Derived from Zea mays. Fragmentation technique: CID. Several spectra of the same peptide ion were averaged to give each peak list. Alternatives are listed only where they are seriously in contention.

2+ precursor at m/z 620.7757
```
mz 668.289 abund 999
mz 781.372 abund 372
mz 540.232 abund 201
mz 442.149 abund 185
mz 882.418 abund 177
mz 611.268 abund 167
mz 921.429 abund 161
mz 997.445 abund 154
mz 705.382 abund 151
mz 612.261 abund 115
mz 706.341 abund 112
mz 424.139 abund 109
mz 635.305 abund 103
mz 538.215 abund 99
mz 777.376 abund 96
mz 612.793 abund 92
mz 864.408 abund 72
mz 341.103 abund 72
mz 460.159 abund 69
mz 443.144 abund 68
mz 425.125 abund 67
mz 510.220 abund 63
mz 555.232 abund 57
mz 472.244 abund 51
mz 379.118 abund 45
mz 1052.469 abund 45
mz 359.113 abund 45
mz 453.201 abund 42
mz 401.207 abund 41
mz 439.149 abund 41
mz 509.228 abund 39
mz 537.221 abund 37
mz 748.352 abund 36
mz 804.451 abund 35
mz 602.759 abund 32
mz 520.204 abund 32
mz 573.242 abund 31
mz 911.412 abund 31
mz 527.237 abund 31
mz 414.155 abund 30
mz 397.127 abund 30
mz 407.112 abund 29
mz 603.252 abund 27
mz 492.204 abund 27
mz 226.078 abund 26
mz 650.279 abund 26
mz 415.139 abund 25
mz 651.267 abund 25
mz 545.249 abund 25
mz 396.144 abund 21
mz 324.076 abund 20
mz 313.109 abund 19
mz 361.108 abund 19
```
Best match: ENDTLGASYDR
Probability: 99%
Modifications: none; Calculated monoisotopic mass: 1239.5368 Da; Order taken from the database: E1-N2, Y9-R11
Interpreted peaks: {"y3 +YDR": 453.20, "y4 +S": 540.23, "y5 +A": 611.27, "y6 +G": 668.29, "y7 +L": 781.37, "y8 +T": 882.42, "y9 +D": 997.45, "b3 +END": 359.11, "b4 +T": 460.16, "b5 +L": 573.24, "y6-H2O": 650.28, "y6-NH3": 651.27, "y8-H2O": 864.41, "b2-H2O": 226.08, "b3-H2O": 341.10, "b4-H2O": 442.15, "b5-H2O": 555.23, "a5": 545.25, "b4-H2O isotope": 443.14, "y5 isotope": 612.26}